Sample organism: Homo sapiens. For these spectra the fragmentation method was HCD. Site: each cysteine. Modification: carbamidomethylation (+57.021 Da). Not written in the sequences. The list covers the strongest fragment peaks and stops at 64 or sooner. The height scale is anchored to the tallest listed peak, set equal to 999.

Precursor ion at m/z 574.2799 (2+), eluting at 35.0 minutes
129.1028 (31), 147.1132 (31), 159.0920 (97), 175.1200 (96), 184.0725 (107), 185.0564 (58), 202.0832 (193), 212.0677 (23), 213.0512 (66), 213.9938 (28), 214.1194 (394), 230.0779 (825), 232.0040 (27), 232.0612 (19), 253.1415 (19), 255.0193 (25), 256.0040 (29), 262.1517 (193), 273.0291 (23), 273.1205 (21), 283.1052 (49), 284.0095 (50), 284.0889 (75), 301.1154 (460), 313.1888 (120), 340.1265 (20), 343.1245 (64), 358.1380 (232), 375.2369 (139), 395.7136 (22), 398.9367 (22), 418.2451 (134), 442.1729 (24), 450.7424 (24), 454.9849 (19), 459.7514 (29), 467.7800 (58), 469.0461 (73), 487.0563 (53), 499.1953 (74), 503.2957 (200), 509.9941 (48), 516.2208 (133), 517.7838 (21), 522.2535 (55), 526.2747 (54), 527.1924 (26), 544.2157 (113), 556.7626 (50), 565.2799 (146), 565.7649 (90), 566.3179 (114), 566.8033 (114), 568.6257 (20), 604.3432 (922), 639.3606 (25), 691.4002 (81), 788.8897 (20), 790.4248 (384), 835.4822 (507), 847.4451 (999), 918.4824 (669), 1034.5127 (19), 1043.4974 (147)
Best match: NDAGWTQISR - very high
Elemental formula: C48H74N16O17; Monoisotopic mass: 1146.5418 Da; Share of listed intensity explained: 69%; Protein match: 2-hydroxyacyl-CoA lyase 2 (ILVBL, A1L0T0); Species: Homo sapiens; Residues whose order the peaks leave open: N1-D2
Ions assigned:
| m/z | ion |
|---|---|
| 175.1200 | y1 |
| 262.1517 | y2 |
| 375.2369 | y3 |
| 503.2957 | y4 |
| 604.3432 | y5 |
| 790.4248 | y6 |
| 395.7136 | y6^2 |
| 847.4451 | y7 |
| 918.4824 | y8 |
| 230.0779 | b2 |
| 301.1154 | b3 |
| 358.1380 | b4 |
| 544.2157 | b5 |
| 450.7424 | y8-H2O^2 |
| 212.0677 | b2-H2O |
| 213.0512 | b2-NH3 |
| 283.1052 | b3-H2O |
| 284.0889 | b3-NH3 |
| 340.1265 | b4-H2O |
| 527.1924 | b5-NH3 |
| 202.0832 | a2 |
| 273.1205 | a3 |
| 516.2208 | a5 |
| 565.2799 | prec-H2O^2 |
| 565.7649 | prec-NH3^2 |
| 159.0920 | W immonium |